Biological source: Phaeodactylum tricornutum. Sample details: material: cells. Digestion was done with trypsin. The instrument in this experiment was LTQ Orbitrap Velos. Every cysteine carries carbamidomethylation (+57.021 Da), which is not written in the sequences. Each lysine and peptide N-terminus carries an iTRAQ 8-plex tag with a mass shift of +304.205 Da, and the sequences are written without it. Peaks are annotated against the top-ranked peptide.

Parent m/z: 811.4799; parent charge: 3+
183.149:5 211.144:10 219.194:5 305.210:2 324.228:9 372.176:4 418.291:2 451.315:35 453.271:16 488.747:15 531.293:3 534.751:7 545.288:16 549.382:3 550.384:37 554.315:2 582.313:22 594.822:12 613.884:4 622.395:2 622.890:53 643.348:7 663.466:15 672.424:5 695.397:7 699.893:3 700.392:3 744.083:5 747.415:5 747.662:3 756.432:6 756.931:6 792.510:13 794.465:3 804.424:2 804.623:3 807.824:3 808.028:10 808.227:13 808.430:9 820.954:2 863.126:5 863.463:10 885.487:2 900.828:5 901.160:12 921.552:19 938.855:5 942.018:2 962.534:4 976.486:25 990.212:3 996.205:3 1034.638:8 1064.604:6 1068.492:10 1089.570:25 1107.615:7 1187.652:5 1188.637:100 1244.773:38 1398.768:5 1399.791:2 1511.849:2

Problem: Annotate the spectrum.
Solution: y1 +K (451.315), y2 +V (550.384), y3 +L (663.466), y4 +Q(+0.98) (792.510), y5 +E (921.552), y6 +L (1034.638), y8 +PL (1244.773), y8^2+ (622.890), y9^2+ +V (672.424), b1 +I (418.291), b4 +DDV (747.415), b6 +ND (976.486), b7 +I (1089.570), b8 +V (1188.637), b10 +PL (1398.768), b11 +L (1511.849), y8-H2O^2+ (613.884), PL-CO internal (183.149), PL internal (211.144), PLL internal (324.228), LEQ(+0.98) internal (372.176), PLLE internal (453.271), PLLEQ(+0.98) internal (582.313), PLLEQ(+0.98)L internal (695.397), tag ion (305.210)

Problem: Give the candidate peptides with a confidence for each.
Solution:
1. IDDVNDIVPLLEQ(+0.98)LVK, very strong

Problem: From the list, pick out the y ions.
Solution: y1, y2, y3, y4, y5, y6, y8 and y9.

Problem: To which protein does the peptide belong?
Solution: 60 kDa chaperonin (PTTT1_LOCUS29181, A0A8J9X3L6), residues 90 to 105.

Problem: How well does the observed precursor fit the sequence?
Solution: By calculation the m/z is 811.4751, which means an error of +5.9 ppm.

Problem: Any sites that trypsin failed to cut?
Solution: Missed sites: 0.